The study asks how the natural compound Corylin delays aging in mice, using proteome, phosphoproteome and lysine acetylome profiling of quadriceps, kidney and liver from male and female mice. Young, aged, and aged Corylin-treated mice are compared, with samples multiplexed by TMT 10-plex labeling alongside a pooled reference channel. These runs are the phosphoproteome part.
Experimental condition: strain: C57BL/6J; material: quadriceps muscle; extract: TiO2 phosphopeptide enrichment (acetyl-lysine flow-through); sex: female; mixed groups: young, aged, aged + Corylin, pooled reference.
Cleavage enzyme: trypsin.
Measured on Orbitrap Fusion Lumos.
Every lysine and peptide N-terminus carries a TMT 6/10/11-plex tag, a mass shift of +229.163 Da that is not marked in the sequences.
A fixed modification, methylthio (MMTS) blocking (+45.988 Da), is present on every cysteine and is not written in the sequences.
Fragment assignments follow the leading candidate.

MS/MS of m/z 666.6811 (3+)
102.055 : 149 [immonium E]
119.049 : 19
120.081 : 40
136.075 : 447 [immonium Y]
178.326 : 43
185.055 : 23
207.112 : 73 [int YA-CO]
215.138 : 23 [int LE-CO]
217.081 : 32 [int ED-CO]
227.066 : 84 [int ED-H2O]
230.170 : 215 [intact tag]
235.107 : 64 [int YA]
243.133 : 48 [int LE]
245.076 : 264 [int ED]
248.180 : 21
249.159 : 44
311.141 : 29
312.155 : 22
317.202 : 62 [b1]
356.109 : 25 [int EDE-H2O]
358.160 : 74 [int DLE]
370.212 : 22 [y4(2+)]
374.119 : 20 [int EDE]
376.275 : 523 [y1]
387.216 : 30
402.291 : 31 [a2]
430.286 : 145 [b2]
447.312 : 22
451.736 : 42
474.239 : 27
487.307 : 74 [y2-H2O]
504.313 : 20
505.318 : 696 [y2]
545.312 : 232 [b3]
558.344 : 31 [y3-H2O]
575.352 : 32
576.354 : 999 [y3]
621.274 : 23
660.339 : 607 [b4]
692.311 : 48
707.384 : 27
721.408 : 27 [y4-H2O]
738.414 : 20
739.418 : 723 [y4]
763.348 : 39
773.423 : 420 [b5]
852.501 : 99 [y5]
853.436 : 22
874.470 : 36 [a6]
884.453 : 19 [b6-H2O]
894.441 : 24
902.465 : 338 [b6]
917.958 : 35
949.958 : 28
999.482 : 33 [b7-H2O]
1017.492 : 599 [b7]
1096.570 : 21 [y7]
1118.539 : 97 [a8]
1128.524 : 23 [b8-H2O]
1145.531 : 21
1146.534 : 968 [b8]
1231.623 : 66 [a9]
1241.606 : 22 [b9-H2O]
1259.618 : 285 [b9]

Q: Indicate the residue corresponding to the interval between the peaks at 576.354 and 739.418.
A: Gap: 163.064 | Match: tyrosine (Y) | Residue mass: 163.063

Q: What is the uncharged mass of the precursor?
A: Neutral mass: 1997.021 Da; formula: (m/z − 1.00728) × 3.

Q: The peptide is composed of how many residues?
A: A total of 13 residues.

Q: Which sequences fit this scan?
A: SIDDLEDELYAQ[Deamidated]K, almost certain, 99%